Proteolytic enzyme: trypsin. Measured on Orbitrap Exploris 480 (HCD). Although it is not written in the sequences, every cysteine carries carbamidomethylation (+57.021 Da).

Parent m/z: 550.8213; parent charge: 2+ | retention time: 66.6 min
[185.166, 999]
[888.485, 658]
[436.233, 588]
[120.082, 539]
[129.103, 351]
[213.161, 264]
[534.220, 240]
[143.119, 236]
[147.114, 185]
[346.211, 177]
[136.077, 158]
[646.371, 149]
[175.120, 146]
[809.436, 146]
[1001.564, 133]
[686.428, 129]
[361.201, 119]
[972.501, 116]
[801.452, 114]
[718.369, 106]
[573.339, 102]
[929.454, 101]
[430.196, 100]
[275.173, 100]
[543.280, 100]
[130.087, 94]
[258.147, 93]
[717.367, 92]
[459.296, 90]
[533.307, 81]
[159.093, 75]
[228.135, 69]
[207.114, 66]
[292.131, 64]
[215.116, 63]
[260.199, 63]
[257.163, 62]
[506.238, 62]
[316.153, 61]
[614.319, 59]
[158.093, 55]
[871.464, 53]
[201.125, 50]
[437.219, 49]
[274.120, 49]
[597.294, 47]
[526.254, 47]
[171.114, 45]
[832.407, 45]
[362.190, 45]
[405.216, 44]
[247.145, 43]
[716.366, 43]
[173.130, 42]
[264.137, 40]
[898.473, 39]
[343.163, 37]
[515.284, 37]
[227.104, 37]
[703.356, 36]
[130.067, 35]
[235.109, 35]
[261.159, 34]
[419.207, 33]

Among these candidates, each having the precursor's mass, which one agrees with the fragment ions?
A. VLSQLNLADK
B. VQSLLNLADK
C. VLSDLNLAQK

C, sequence VLSDLNLAQK. b and y ions matched to peaks: 5 for A, 3 for B and 10 for C.

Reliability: confident
Peak labels: y1-H2O 129.103, y1-NH3 130.087, y1 147.114, int. LS-CO 173.130, a2 185.166, int. LS 201.125, b2 213.161, int. LN 228.135, y2-H2O 257.163, y2-NH3 258.147, y2 275.173, int. LSD 316.153, int. DLN 343.163, y3 346.211, int. SDLN 430.196, y8-NH3^2 436.233, y4 459.296, y5 573.339, y6 686.428, y7 801.452, y8-NH3 871.464, y8 888.485, y9 1001.564